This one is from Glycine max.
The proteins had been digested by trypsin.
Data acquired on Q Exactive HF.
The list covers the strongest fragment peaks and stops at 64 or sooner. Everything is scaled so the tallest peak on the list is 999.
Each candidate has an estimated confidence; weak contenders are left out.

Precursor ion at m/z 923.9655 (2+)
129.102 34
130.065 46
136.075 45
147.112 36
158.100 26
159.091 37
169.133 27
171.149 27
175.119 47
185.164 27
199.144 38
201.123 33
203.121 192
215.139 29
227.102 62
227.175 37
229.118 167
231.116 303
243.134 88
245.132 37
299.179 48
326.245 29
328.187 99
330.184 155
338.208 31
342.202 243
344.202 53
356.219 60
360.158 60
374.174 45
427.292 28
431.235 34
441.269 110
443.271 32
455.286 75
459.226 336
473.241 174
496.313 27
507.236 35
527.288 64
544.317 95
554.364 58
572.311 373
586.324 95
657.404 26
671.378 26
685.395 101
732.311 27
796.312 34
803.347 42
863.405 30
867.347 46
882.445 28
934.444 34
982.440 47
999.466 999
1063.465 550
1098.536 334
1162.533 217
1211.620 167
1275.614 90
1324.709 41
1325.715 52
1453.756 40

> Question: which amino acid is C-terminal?
Arginine [R].

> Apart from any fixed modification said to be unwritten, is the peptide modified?
Yes. Modification list: carbamidomethylation on C11 and oxidation on M15.

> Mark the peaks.
175.119 (y1); 203.121 (a2); 231.116 (b2); 326.245 (int. LIV); 328.187 (int. VVE); 330.184 (b3); 338.208 (int. ELI-18); 342.202 (int. VEL); 356.219 (int. ELI); 431.235 (a4); 441.269 (int. VVEL); 455.286 (int. VELI); 459.226 (b4); 507.236 (y4); 544.317 (a5); 572.311 (b5); 657.404 (a6); 685.395 (b6); 732.311 (y6-64); 796.312 (y6); 803.347 (y7-64); 867.347 (y7); 999.466 (y9-64); 1063.465 (y9); 1098.536 (y10-64); 1162.533 (y10); 1211.620 (y11-64); 1275.614 (y11); 1324.709 (y12-64); 1325.715 (y12-64 13C)

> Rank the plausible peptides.
MVVELIVPVAC(cam)EQGM(ox)R, secure